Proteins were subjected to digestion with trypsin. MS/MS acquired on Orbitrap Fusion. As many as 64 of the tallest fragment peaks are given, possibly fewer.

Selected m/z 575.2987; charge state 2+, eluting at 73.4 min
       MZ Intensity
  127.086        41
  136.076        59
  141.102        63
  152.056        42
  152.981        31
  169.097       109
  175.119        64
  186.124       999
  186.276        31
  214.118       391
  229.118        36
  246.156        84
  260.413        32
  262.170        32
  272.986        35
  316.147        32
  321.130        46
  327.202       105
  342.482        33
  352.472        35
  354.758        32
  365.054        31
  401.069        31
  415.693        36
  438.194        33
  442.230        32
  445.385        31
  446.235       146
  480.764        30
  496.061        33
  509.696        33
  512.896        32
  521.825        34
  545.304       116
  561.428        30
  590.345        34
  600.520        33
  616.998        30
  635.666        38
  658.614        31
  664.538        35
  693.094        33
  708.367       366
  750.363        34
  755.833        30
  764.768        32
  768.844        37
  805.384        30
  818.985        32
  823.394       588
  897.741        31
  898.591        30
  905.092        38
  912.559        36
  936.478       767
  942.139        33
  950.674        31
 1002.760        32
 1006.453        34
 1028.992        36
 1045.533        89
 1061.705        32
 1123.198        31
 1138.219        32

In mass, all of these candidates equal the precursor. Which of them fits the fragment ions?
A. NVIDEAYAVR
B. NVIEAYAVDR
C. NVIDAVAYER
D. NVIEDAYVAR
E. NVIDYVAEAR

Candidate E.

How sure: secure, 99%
What each peak is: y1 at 175.119; y2 at 246.156; y4 at 446.235; y5 at 545.304; y6 at 708.367; y7 at 823.394; y8 at 936.478; b2 at 214.118; b3 at 327.202; b4 at 442.230; y7-H2O at 805.384; a2 at 186.124; int. ID at 229.118; immonium Y at 136.076